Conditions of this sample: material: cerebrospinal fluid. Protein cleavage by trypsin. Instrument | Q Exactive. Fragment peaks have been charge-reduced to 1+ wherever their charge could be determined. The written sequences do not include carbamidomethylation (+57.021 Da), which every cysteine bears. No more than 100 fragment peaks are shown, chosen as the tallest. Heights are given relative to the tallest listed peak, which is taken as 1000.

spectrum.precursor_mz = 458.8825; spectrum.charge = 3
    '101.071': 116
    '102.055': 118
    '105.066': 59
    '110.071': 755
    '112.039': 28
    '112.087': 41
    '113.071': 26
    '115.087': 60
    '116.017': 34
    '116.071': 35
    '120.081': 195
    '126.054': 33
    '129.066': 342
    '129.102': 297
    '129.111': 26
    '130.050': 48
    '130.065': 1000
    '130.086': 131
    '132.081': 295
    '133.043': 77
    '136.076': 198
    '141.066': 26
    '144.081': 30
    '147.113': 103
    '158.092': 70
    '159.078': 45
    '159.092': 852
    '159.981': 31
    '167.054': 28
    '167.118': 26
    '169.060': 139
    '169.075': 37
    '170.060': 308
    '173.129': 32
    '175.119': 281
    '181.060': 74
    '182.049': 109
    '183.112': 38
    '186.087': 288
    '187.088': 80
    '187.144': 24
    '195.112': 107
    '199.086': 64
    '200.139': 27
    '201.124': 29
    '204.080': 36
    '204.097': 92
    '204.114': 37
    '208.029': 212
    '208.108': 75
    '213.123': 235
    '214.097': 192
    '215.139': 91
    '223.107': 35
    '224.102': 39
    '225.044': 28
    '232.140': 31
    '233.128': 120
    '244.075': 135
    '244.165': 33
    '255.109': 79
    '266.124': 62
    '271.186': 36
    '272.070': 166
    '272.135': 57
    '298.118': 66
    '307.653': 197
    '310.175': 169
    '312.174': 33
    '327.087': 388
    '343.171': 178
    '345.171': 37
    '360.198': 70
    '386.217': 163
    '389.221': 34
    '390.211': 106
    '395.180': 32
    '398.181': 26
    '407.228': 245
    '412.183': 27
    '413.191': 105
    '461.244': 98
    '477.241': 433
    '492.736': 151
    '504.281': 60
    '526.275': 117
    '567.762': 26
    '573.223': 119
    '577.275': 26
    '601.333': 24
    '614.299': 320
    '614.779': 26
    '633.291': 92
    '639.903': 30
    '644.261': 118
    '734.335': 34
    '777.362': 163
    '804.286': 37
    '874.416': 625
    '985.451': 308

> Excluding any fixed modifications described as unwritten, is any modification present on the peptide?
No modifications to list.

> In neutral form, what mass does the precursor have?
With 1.00728 as the proton mass, (m/z − 1.00728) × 3 = 1373.626 Da.

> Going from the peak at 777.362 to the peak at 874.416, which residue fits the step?
Observed difference: 97.054. Matching residue: proline (P). Residue mass: 97.053.

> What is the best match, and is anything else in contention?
{"WWQPYHSSQR": "99%"}

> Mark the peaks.
imm(W) 159.092 | imm(H) 110.071 | y7+ 874.416 | y4+ 477.241 | y5+ 614.299 | y8-NH3+ 985.451 | y1+ 175.119 | imm(Y) 136.076 | y5++ 307.653 | y6+ 777.362 | y8-H2O++ 492.736 | imm(Q) 101.071 | y3+ 390.211 | y1-NH3+ 158.092 | imm(R-NH3) 112.087 | a2+ 345.171 | PYH internal 398.181

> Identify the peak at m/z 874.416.
The annotation at m/z 874.416 is y7+, which stands for the last 7 residues (PYHSSQR), charge 1+.

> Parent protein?
Reelin (RELN, P78509), residues 841 to 850.

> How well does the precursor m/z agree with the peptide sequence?
The calculated value is m/z 458.8828, and the resulting error is -0.6 ppm.